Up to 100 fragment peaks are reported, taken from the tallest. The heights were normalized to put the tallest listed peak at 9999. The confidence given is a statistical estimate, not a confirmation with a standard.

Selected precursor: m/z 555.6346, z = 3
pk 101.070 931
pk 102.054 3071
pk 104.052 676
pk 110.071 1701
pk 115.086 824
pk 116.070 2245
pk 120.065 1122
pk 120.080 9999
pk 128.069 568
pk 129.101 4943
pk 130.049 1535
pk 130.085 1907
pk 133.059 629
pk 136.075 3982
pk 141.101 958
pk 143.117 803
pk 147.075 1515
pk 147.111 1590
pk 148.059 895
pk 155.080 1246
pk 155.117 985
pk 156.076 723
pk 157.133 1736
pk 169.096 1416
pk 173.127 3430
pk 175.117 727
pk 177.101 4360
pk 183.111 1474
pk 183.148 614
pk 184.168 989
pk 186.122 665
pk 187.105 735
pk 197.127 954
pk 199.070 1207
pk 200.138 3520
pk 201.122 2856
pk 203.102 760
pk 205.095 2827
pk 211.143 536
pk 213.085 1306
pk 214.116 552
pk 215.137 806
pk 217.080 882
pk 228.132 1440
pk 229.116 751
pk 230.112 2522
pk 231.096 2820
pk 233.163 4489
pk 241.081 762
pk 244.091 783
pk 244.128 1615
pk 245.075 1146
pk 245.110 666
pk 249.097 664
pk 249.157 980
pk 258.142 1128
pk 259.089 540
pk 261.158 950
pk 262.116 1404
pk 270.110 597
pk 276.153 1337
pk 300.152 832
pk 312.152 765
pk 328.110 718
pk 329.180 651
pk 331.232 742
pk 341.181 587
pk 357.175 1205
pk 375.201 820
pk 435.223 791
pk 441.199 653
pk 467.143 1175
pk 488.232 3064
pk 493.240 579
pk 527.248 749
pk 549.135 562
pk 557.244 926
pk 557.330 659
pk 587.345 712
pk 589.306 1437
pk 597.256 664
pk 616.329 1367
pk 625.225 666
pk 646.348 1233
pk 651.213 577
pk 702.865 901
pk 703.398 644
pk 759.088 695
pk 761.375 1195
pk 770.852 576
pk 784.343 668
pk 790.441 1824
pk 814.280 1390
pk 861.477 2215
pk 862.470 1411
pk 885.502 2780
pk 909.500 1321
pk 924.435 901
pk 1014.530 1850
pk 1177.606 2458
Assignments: 102.05 (imm(E)), 120.08 (imm(F)), 129.10 (y1-H2O), 130.09 (y1-NH3), 136.08 (imm(Y)), 147.11 (y1), 233.16 (a2), 258.14 (y2-H2O), 261.16 (b2), 276.15 (y2), 300.15 (y5-NH3^2), 341.18 (internal-KPD), 375.20 (b3), 488.23 (y4), 589.31 (y10^2), 616.33 (y5), 702.87 (y12^2), 885.50 (y8), 1014.53 (y9), 1177.61 (y10)
Assignment: LFNIYEGLVKPDEK (prob. 0.99)
Elemental formula: C78H121N17O23
Calculated mass: 1663.8821 Da
Share of listed intensity explained: 35%
Source protein: ABC transporter substrate-binding protein (GXM18_26750, A0ABX6JJ88)
Position in protein: 78-91
Protein's organism: Blautia producta
Neutral mass: 1663.882 Da
Order taken from the database: L1-F2, G7-V9, P11-D12

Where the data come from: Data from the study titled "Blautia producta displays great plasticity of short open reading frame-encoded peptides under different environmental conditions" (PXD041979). In terms of species, the sample is from Blautia producta ATCC 27340 = DSM 2950. Sample conditions: strain: DSM 2950; genome: CP039126; material: cells; time: exponential phase; medium: YCFA; extract: low-molecular-weight fraction, basic depletion (ACN/TEAB). The protease here was trypsin. MS2 fragmentation method: HCD.